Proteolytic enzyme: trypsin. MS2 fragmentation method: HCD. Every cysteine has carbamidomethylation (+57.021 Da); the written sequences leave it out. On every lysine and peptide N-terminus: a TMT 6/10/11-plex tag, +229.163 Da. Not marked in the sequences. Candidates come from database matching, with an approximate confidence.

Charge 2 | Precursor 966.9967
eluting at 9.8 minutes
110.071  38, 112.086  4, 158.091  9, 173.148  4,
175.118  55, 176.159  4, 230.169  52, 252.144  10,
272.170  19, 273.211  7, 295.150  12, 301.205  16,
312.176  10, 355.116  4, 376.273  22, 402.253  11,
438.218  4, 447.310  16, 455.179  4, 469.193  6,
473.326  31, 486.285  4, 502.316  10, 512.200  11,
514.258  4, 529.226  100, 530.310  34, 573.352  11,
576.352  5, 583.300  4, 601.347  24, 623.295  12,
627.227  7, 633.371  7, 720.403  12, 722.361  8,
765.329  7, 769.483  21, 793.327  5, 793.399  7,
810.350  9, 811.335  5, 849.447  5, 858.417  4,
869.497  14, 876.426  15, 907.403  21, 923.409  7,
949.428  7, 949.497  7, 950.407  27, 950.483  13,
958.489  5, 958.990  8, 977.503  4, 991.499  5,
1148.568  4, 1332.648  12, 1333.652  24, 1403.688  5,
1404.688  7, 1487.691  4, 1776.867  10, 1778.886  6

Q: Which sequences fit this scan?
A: ATQAPSGNQESGEAK
Certainty: firm, 99%
Alternatives: none

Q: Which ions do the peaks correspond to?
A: whole tag (230.169), a1 (273.211), b1 (301.205), y1 (376.273), b2 (402.253), y2 (447.310), a3 (502.316), b3 (530.310), a4 (573.352), y3 (576.352), b4 (601.347), y4 (633.371), y5 (720.403), y6 (849.447), precursor-NH3²⁺ (958.489), precursor-NH3²⁺ isotope (958.990), y7 (977.503), y9 (1148.568), y11 (1332.648), y12 (1403.688), y12 isotope (1404.688)